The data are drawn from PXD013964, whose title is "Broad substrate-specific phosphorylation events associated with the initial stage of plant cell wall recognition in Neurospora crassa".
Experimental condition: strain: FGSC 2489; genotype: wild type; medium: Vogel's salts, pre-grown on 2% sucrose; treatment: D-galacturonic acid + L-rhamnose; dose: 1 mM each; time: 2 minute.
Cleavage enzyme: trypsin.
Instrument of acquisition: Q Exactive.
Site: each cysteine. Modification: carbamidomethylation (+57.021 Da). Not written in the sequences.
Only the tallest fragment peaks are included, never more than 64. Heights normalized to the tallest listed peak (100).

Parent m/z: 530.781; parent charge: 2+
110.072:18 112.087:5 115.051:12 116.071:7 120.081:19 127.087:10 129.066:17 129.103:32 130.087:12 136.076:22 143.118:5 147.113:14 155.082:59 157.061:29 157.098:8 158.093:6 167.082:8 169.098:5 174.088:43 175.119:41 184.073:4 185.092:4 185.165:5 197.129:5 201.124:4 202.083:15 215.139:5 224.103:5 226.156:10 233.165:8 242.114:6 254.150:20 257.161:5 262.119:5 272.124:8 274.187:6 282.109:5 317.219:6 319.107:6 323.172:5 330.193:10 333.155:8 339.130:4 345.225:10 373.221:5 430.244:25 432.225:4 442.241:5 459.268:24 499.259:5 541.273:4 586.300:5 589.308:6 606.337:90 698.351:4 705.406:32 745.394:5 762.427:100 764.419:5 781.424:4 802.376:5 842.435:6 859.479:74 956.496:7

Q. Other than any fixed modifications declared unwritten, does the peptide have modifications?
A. No reportable modification.

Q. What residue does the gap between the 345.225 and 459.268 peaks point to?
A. The gap amounts to 114.043; the matching residue is asparagine (N) at residue mass 114.043.

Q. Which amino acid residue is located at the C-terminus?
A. Arginine, written R.

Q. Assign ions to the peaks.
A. y7 762.427; y5 606.337; y8 859.479; int(PG) 155.082; a2 174.088; y1 175.119; y6 705.406; int(GV-CO) 129.103; y8++ 430.244; y4 459.268; int(PGV) 254.150; Imm-F 120.081; b2 202.083; int(PG-CO) 127.087; y3 345.225; int(FNA) 333.155; int(SP-H2O) 167.082; int(GV) 157.098; y1-NH3 158.093; int(SPG) 242.114; y5-NH3 589.308; y2 274.187; y2-NH3 257.161; Imm-R-NH3 112.087; int(FN) 262.119; int(SPG-H2O) 224.103; y7-NH3 745.394; int(PGVFNA) 586.300; y4-NH3 442.241; b3-NH3 282.109; int(VFNA) 432.225; b4-NH3 339.130; int(SP) 185.092; b2-H2O 184.073

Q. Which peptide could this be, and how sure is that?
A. NSPGVFNAVR (confidence 0.99)